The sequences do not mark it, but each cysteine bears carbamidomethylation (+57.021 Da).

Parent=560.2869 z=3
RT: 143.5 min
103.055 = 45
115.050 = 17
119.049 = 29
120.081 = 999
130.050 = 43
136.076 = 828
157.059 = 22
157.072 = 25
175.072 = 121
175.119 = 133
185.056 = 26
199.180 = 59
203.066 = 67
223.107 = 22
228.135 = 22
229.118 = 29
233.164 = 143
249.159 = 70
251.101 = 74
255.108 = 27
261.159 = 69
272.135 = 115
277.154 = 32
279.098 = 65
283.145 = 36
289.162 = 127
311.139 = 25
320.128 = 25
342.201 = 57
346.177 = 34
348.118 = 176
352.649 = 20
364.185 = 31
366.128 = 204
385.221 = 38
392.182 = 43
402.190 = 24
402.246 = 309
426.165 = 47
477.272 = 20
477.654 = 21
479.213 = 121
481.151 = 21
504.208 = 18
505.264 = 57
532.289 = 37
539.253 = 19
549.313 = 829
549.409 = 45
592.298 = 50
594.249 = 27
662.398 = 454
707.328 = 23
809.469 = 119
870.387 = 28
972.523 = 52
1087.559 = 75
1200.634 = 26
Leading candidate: DSYLIDYFLFLNR 0.99
Mods: none
Monoisotopic mass: 1677.8403 Da
Bonds covered: 11 of 12
Taxon: Mus musculus
Residues whose order the peaks leave open: D1-S2
Matched peaks:
175.119	y1
289.162	y2
402.246	y3
549.313	y4
662.398	y5
809.469	y6
972.523	y7
1087.559	y8
1200.634	y9
203.066	b2
366.128	b3
479.213	b4
592.298	b5
707.328	b6
870.387	b7
272.135	y2-NH3
385.221	y3-NH3
532.289	y4-NH3
185.056	b2-H2O
348.118	b3-H2O
175.072	a2
223.107	int. SY-CO
228.135	int. LN
229.118	int. ID
233.164	int. FL-CO
249.159	int. YL-CO
251.101	int. SY
261.159	int. FL
277.154	int. YL
279.098	int. DY
283.145	int. YF-CO
311.139	int. YF
342.201	int. LID
346.177	int. SYL-H2O
364.185	int. SYL
392.182	int. IDY
426.165	int. DYF
477.272	int. SYLI
505.264	int. YLID
539.253	int. IDYF
120.081	imm(F)
136.076	imm(Y)

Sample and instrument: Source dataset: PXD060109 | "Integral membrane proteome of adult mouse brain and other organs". Species of origin: Mus musculus. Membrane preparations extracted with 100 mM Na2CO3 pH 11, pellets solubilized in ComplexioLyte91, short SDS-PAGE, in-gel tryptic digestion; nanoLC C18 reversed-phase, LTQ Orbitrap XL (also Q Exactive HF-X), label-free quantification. Sample details: genotype: wild type; material: intestine; extract: integral membrane fraction (carbonate-extracted); time: adult. Proteolytic enzyme: trypsin.